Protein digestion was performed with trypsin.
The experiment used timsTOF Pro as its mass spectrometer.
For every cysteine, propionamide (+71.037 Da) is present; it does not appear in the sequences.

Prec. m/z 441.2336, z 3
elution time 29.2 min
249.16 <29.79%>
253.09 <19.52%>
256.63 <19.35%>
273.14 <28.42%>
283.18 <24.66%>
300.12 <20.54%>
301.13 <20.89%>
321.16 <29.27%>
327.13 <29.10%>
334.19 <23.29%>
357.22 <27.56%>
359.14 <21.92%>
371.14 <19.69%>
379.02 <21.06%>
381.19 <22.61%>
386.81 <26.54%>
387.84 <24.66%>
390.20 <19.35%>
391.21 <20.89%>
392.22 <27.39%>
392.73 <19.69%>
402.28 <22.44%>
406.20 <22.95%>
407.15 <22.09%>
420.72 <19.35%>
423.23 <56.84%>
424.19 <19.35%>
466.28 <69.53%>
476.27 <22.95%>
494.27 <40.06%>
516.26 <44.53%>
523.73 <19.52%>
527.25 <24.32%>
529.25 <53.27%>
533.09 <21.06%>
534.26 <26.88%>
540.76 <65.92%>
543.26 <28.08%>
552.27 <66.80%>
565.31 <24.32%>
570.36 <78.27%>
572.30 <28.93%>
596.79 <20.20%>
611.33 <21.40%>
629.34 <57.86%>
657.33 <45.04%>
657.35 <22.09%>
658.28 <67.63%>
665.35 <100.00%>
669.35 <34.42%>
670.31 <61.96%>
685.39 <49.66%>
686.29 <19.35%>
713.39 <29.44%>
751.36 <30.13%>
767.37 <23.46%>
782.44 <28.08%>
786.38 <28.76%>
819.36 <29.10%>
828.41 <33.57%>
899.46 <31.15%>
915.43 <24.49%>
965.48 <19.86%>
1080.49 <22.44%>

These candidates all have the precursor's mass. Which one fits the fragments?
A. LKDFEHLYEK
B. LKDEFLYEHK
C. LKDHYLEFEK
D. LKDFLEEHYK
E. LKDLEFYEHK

The answer is C.

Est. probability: 0.99
Peak labels:
b_3	357.22
internal-KDH	381.19
internal-LEF	390.20
y_3-17	406.20
y_3	423.23
a_4	466.28
b_4-18	476.27
b_4	494.27
internal-DHYL	529.25
y_4-18	534.26
y_8^2	540.76
internal-HYLE	543.26
y_4	552.27
a_5	629.34
b_5	657.33
y_5	665.35
y_6	828.41
b_7	899.46
y_7	965.48
y_8	1080.49